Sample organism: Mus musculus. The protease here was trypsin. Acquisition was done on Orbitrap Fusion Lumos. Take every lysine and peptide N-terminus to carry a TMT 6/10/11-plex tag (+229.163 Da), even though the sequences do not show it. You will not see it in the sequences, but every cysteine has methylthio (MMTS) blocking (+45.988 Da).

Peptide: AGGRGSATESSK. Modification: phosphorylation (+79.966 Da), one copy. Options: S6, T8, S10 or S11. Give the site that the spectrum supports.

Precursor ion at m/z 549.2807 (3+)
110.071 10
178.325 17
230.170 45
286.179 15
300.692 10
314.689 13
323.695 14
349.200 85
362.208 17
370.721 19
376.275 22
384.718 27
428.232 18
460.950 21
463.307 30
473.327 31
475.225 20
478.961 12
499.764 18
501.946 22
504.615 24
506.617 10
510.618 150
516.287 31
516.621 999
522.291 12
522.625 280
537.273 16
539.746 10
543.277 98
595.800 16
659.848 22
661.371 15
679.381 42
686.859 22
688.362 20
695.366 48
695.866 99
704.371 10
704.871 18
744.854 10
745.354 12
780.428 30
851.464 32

y5 at 780.428 and y6 at 851.464 will fit S6 but will not fit T8. With the modification on S6 there is a fit to y4 at 679.381, y5 at 780.428 and y6 at 851.464; with it on S10 there is not. ion(s): y2 at 463.307, y4 at 679.381 and y6 at 851.464 | fits: S6 | does not fit: S11. The modification sits at S6, so the peptide is AGGRGS[Phospho]ATESSK.

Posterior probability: 99%
Peaks accounted for:
m/z 230.170: cleaved tag
m/z 286.179: b4++
m/z 314.689: b5++
m/z 349.200: b6-H3PO4++
m/z 376.275: y1
m/z 384.718: b7-H3PO4++
m/z 463.307: y2
m/z 475.225: b8-H2O++
m/z 499.764: b9-H3PO4++
m/z 516.621: p-H3PO4+++
m/z 539.746: b9-H2O++
m/z 543.277: p-H2O+++
m/z 661.371: y4-H2O
m/z 679.381: y4
m/z 780.428: y5
m/z 851.464: y6